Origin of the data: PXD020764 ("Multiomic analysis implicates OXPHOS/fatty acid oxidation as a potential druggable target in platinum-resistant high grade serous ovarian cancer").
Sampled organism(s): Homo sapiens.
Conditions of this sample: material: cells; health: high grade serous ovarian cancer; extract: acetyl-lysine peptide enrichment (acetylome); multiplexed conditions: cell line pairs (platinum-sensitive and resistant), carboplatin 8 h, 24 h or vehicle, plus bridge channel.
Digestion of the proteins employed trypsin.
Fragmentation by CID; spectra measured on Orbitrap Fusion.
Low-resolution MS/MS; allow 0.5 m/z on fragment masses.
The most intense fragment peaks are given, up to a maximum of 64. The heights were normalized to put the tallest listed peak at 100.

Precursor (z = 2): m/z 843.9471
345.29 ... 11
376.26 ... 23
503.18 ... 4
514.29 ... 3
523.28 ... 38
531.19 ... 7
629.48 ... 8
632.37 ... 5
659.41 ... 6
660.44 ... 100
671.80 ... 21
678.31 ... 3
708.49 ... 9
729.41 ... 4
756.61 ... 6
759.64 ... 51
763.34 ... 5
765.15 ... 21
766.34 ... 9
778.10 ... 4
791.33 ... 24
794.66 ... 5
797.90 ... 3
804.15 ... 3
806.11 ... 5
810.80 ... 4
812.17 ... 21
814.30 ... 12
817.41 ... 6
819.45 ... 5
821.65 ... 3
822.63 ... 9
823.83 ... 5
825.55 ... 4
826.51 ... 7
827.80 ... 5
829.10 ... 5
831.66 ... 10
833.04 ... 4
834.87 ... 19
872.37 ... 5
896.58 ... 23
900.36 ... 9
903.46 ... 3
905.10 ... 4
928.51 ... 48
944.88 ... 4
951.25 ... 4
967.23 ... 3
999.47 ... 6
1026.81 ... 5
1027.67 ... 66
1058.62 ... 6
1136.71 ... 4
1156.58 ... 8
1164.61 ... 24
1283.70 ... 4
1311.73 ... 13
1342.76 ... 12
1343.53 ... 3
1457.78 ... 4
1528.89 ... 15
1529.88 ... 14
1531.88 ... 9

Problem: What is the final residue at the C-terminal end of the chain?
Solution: Lysine, i.e. K.

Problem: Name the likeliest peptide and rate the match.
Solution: (tmt)-DWEMHVHFK(tmt) [99%]

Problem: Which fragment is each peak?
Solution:
345.29  b1+
376.26  y1+
523.28  y2+
632.37  a3+
660.44  y3+ or b3+
671.80  y8++
759.64  y4+
791.33  b4+
834.87  p-H2O++
896.58  y5+
928.51  b5+
999.47  a6+
1027.67  y6+
1136.71  a7+
1156.58  y7+
1164.61  b7+
1283.70  a8+
1311.73  b8+
1342.76  y8+

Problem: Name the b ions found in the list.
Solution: b1, b4, b5, b7 and b8.

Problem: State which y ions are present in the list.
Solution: y1, y2, y4, y5, y6, y7 and y8.

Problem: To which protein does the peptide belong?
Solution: Vesicular integral-membrane protein VIP36 (LMAN2, Q12907), residues 111 to 119.